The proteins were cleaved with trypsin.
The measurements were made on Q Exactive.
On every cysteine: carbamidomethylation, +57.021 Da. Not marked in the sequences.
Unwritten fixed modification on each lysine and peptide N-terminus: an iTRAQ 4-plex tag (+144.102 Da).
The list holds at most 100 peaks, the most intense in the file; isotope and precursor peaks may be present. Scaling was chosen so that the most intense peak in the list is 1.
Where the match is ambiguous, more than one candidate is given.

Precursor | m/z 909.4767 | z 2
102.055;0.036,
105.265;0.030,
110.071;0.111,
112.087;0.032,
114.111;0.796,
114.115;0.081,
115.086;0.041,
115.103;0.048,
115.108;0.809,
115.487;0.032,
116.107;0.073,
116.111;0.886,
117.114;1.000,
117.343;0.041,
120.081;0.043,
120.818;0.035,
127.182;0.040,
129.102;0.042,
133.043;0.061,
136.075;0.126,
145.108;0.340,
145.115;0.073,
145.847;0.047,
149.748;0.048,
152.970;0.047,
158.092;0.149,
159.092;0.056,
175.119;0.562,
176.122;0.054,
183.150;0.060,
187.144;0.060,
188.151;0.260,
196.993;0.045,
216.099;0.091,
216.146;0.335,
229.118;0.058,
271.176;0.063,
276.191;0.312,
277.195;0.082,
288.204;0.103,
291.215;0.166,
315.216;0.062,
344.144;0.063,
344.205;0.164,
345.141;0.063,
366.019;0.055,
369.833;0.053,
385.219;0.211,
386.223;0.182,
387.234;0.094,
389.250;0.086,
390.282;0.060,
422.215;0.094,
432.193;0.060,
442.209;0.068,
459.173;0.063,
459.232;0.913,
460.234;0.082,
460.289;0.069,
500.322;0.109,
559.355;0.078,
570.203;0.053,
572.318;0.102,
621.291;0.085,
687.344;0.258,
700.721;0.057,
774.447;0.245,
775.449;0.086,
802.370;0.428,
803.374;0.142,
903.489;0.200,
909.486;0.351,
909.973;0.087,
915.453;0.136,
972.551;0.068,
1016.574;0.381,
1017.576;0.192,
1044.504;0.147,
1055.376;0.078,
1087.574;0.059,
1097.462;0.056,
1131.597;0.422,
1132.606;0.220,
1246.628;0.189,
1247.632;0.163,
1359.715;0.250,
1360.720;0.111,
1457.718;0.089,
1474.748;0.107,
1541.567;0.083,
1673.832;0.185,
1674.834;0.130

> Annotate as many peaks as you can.
175.119 y1+ +R | 288.204 y2+ +L | 389.250 y3+ +T | 460.289 y4+ +A | 559.355 y5+ +V | 774.447 y7+ +NT | 903.489 y8+ +E | 1016.574 y9+ +L | 1131.597 y10+ +D | 1246.628 y11+ +D | 1359.715 y12+ +L | 1474.748 y13+ +D | 216.146 b1+ +A | 344.205 b2+ +Q | 459.232 b3+ +D | 572.318 b4+ +L | 687.344 b5+ +D | 802.370 b6+ +D | 915.453 b7+ +L | 1044.504 b8+ +E | 158.092 y1-NH3+ | 271.176 y2-NH3+ | 1457.718 y13-NH3+ | 442.209 b3-NH3+ | 188.151 a1+ | 216.099 int(NT) | 229.118 int(DL) | 344.144 int(DLD) | 345.141 int(ENT) | 459.173 int(DLDD) | 102.055 immonium E | 112.087 immonium R-NH3 | 145.108 tag ion | 114.111 reporter | 114.115 reporter | 115.103 reporter | 115.108 reporter | 116.107 reporter | 116.111 reporter | 117.114 reporter | 176.122 y1+ iso1 | 460.234 b3+ iso1 | 775.449 y7+ iso1 | 803.374 b6+ iso1 | 1017.576 y9+ iso1 | 1132.606 y10+ iso1 | 1247.632 y11+ iso1 | 1360.720 y12+ iso1

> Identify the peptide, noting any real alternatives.
  AQDLDDLENTVATLR - 0.90

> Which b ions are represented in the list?
b1, b2, b3, b4, b5, b6, b7 and b8.

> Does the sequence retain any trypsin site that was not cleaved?
No missed sites.

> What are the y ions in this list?
y1, y2, y3, y4, y5, y7, y8, y9, y10, y11, y12 and y13.